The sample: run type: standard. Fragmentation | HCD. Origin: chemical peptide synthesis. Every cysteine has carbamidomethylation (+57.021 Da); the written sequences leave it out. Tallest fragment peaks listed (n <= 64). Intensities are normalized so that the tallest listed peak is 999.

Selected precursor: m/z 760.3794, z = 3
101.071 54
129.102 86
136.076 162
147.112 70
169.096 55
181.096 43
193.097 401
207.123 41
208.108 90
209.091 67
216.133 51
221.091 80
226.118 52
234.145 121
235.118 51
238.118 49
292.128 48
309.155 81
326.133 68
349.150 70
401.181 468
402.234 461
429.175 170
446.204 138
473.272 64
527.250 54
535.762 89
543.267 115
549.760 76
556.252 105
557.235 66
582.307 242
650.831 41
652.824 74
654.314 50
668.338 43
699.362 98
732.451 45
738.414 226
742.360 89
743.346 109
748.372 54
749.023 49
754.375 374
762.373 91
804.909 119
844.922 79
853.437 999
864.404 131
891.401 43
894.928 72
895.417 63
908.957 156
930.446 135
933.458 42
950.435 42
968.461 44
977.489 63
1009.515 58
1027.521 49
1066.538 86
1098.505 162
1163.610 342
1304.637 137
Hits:
1) QPGYQPPNPHPGPSSPPAAPASK - confident
Mods: none | Theoretical neutral mass: 2278.1131 Da | Explained intensity: 78% | Observed mass: 2278.116 Da
Marked peaks: 101.071 is a1; 129.102 is y1-H2O; 136.076 is Y immonium; 147.112 is y1; 169.096 is int PA; 193.097 is int GY-CO; 207.123 is int PH-CO; 208.108 is b2-H2O; 209.091 is b2-NH3; 216.133 is y2-H2O; 221.091 is int GY; 226.118 is b2; 234.145 is y2; 235.118 is int PH; 292.128 is int YQ; 309.155 is int PPN; 349.150 is int GYQ; 402.234 is y4; 429.175 is b4-NH3; 446.204 is b4; 473.272 is y5; 543.267 is int PPNPH; 549.760 is b10-H2O^2; 556.252 is b5-H2O; 557.235 is b5-NH3; 582.307 is y13^2; 650.831 is y14^2; 699.362 is y15^2; 738.414 is y8; 754.375 is parent-H2O^3; 804.909 is y17^2; 844.922 is y18-NH3^2; 853.437 is y18^2; 864.404 is b8-H2O; 894.928 is b18-H2O^2; 895.417 is b18-NH3^2; 908.957 is y19-NH3^2; 930.446 is b19-H2O^2; 1009.515 is y11; 1027.521 is y21^2; 1066.538 is y12; 1098.505 is b10-H2O; 1163.610 is y13